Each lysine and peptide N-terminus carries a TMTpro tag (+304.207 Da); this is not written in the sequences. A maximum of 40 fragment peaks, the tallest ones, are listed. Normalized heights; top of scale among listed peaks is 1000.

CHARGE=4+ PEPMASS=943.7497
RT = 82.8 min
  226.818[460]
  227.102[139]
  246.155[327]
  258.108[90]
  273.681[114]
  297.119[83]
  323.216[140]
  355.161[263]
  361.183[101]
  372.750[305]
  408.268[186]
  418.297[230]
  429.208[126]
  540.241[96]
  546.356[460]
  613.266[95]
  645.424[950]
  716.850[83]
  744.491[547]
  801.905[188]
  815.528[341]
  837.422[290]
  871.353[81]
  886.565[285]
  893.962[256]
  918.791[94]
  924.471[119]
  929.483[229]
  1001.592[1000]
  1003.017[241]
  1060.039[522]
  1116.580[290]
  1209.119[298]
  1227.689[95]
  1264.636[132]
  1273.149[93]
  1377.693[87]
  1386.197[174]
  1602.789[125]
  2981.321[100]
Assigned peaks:
- 246.155: y2 +AR
- 361.183: y3 +D
- 613.266: y5 +HD
- 871.353: y7 +EE
- 716.850: y9++ +EK
- 1602.789: y11 +GL
- 801.905: y11++
- 837.422: y12++ +A
- 893.962: y13++ +L
- 929.483: y14++ +A
- 1003.017: y15++ +F
- 1060.039: y16++ +N
- 1116.580: y17++ +I
- 1209.119: y19++ +GQ
- 1273.149: y20++ +Q
- 1386.197: y22++ +PE
- 924.471: y22+++
- 418.297: b1 +I
- 546.356: b2 +Q
- 645.424: b3 +V
- 744.491: b4 +V
- 815.528: b5 +A
- 886.565: b6 +A
- 1001.592: b7 +D
- 1227.689: b9 +PE
- 1264.636: y20-NH3++
- 1377.693: y22-NH3++
- 227.102: int PE
- 258.108: int EQ
- 355.161: int PEQ
- 540.241: int PEQGQ
Best match: IQVVAADPEQGQINFALAGLEKEEHDDAR, near certain, 99%
Modifications: only the fixed ones; Elemental formula: C152[13C]14H265N41[15N]4O54; Monoisotopic mass: 3770.9725 Da; Intensity explained: 84%; Cleavages seen: 21 of 28; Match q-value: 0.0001; Measured neutral mass: 3770.970 Da; Order not fixed by the main ion series: P8-E9, G11-Q12, G19-L20, E21-K22, H25-D26, A28-R29

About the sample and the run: Sampled organism(s): Bdellovibrio bacteriovorus HD100. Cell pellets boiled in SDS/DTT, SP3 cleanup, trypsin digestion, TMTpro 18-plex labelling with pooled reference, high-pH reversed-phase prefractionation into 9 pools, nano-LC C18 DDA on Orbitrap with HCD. Sample details: strain: HD100 and K-12 MG1655; material: cell pellet; genotype: wild type; medium: Ca/HEPES buffer. Cleaved with trypsin. Spectra from Orbitrap Fusion Lumos.